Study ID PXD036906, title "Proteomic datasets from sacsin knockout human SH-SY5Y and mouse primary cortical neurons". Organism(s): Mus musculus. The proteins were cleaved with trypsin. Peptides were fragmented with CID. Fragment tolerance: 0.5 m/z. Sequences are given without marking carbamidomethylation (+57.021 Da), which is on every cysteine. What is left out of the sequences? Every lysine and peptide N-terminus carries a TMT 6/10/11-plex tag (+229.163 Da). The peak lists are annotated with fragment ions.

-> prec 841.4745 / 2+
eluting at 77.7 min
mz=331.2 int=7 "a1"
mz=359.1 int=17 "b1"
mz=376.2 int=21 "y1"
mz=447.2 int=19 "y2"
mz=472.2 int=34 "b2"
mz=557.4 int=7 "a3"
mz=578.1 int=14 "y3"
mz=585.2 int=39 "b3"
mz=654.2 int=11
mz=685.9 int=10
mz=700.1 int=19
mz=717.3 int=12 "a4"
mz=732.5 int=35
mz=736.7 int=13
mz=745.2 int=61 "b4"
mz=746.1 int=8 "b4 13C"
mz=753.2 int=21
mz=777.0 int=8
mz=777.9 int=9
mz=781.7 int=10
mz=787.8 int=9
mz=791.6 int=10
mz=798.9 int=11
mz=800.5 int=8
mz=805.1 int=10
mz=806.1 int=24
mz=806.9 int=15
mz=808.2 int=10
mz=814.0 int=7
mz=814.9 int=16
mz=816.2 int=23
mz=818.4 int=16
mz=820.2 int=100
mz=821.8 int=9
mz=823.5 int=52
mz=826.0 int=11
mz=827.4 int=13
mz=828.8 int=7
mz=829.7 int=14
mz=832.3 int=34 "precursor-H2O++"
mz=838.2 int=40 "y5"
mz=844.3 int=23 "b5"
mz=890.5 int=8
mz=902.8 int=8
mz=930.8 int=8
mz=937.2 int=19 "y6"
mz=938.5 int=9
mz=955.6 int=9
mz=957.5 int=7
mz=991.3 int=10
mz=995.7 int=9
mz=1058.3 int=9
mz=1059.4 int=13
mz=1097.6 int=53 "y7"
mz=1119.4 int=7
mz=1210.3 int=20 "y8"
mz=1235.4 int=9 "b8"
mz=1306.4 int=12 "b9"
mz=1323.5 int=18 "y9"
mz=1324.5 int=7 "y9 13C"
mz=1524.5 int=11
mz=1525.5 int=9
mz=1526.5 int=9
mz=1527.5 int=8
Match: EIICVPYMAK
Chance of being right: 50%
Alternatives: ELICVPYMAK [50%]
Leucine and isoleucine cannot be told apart here.
Precursor neutral mass: 1680.934 Da